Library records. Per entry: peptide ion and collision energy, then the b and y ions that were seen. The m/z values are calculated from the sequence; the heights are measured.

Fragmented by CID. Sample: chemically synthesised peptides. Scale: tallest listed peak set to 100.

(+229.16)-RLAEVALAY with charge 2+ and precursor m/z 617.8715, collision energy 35
[
productMz 182.081 | intensity 2.00 | annotation y_1
productMz 253.118 | intensity 4.00 | annotation y_2
productMz 350.221 | intensity 6.00 | annotation b_4^2
productMz 386.271 | intensity 2.00 | annotation b_1
productMz 399.755 | intensity 5.00 | annotation b_5^2
productMz 435.274 | intensity 29.00 | annotation b_6^2
productMz 437.239 | intensity 1.00 | annotation y_4
productMz 491.816 | intensity 70.02 | annotation b_7^2
productMz 527.335 | intensity 100.00 | annotation b_8^2
productMz 536.308 | intensity 9.00 | annotation y_5
productMz 699.435 | intensity 3.00 | annotation b_4
productMz 798.503 | intensity 4.00 | annotation b_5
productMz 869.541 | intensity 14.00 | annotation b_6
productMz 982.625 | intensity 12.00 | annotation b_7
productMz 1053.662 | intensity 4.00 | annotation b_8
]

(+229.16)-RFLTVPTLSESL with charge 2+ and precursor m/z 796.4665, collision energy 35
[
productMz 386.271 | intensity 3.00 | annotation b_1
productMz 472.300 | intensity 3.00 | annotation b_6^2
productMz 522.824 | intensity 17.00 | annotation b_7^2
productMz 533.340 | intensity 2.00 | annotation b_2
productMz 548.293 | intensity 3.00 | annotation y_5
productMz 579.366 | intensity 31.01 | annotation b_8^2
productMz 622.882 | intensity 17.00 | annotation b_9^2
productMz 646.424 | intensity 7.00 | annotation b_3
productMz 687.403 | intensity 100.00 | annotation b_10^2
productMz 730.919 | intensity 42.99 | annotation b_11^2
productMz 746.393 | intensity 39.99 | annotation y_7
productMz 747.471 | intensity 22.00 | annotation b_4
productMz 845.461 | intensity 8.00 | annotation y_8
productMz 846.540 | intensity 85.01 | annotation b_5
productMz 943.593 | intensity 1.00 | annotation b_6
productMz 1044.640 | intensity 12.00 | annotation b_7
productMz 1157.724 | intensity 16.00 | annotation b_8
productMz 1244.756 | intensity 6.00 | annotation b_9
productMz 1373.799 | intensity 6.00 | annotation b_10
]

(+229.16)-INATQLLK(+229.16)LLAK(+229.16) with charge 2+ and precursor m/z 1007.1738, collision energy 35
[
productMz 343.254 | intensity 13.00 | annotation b_1
productMz 376.276 | intensity 50.98 | annotation y_1
productMz 447.313 | intensity 56.01 | annotation y_2
productMz 457.297 | intensity 25.00 | annotation b_2
productMz 528.334 | intensity 22.00 | annotation b_3
productMz 560.397 | intensity 41.99 | annotation y_3
productMz 572.415 | intensity 8.00 | annotation y_6^2
productMz 629.382 | intensity 29.00 | annotation b_4
productMz 670.937 | intensity 62.01 | annotation b_8^2
productMz 673.481 | intensity 60.01 | annotation y_4
productMz 692.986 | intensity 8.00 | annotation y_8^2
productMz 727.479 | intensity 87.01 | annotation b_9^2
productMz 743.510 | intensity 14.00 | annotation y_9^2
productMz 757.441 | intensity 52.98 | annotation b_5
productMz 779.029 | intensity 13.00 | annotation y_10^2
productMz 784.021 | intensity 100.00 | annotation b_10^2
productMz 819.540 | intensity 64.01 | annotation b_11^2
productMz 836.050 | intensity 62.99 | annotation y_11^2
productMz 870.525 | intensity 56.01 | annotation b_6
productMz 983.609 | intensity 64.99 | annotation b_7
productMz 1030.739 | intensity 75.00 | annotation y_5
productMz 1143.823 | intensity 56.98 | annotation y_6
productMz 1256.907 | intensity 39.99 | annotation y_7
productMz 1340.867 | intensity 73.00 | annotation b_8
productMz 1384.966 | intensity 24.00 | annotation y_8
productMz 1453.951 | intensity 64.01 | annotation b_9
productMz 1486.013 | intensity 28.00 | annotation y_9
productMz 1557.050 | intensity 16.00 | annotation y_10
productMz 1567.035 | intensity 62.01 | annotation b_10
productMz 1638.072 | intensity 54.00 | annotation b_11
productMz 1671.093 | intensity 37.01 | annotation y_11
]

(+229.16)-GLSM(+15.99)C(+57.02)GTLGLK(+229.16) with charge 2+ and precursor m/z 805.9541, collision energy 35
[
productMz 287.192 | intensity 18.99 | annotation b_1
productMz 376.276 | intensity 87.01 | annotation y_1
productMz 400.276 | intensity 37.01 | annotation b_2
productMz 487.308 | intensity 35.01 | annotation b_3
productMz 489.360 | intensity 23.00 | annotation y_2
productMz 546.381 | intensity 100.00 | annotation y_3
productMz 562.804 | intensity 1.00 | annotation y_8^2
productMz 606.320 | intensity 1.00 | annotation y_9^2
productMz 634.343 | intensity 14.00 | annotation b_4
productMz 659.465 | intensity 43.99 | annotation y_4
productMz 760.513 | intensity 26.00 | annotation y_5
productMz 794.374 | intensity 9.00 | annotation b_5
productMz 817.534 | intensity 41.99 | annotation y_6
productMz 851.395 | intensity 10.00 | annotation b_6
productMz 952.443 | intensity 20.00 | annotation b_7
productMz 977.565 | intensity 43.99 | annotation y_7
productMz 1065.527 | intensity 40.99 | annotation b_8
productMz 1122.548 | intensity 18.01 | annotation b_9
productMz 1124.600 | intensity 10.00 | annotation y_8
productMz 1211.633 | intensity 29.00 | annotation y_9
productMz 1235.633 | intensity 41.99 | annotation b_10
productMz 1324.717 | intensity 5.00 | annotation y_10
]

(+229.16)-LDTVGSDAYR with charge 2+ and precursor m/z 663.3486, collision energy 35
[
productMz 338.182 | intensity 2.00 | annotation y_2
productMz 343.254 | intensity 11.00 | annotation b_1
productMz 409.219 | intensity 89.01 | annotation y_3
productMz 458.281 | intensity 62.01 | annotation b_2
productMz 524.246 | intensity 1.00 | annotation y_4
productMz 559.329 | intensity 14.00 | annotation b_3
productMz 611.278 | intensity 2.00 | annotation y_5
productMz 658.397 | intensity 2.00 | annotation b_4
productMz 668.300 | intensity 3.00 | annotation y_6
productMz 715.419 | intensity 6.00 | annotation b_5
productMz 767.368 | intensity 6.00 | annotation y_7
productMz 802.451 | intensity 4.00 | annotation b_6
productMz 868.416 | intensity 54.98 | annotation y_8
productMz 917.478 | intensity 100.00 | annotation b_7
productMz 983.443 | intensity 18.99 | annotation y_9
productMz 988.515 | intensity 18.99 | annotation b_8
productMz 1151.578 | intensity 14.00 | annotation b_9
]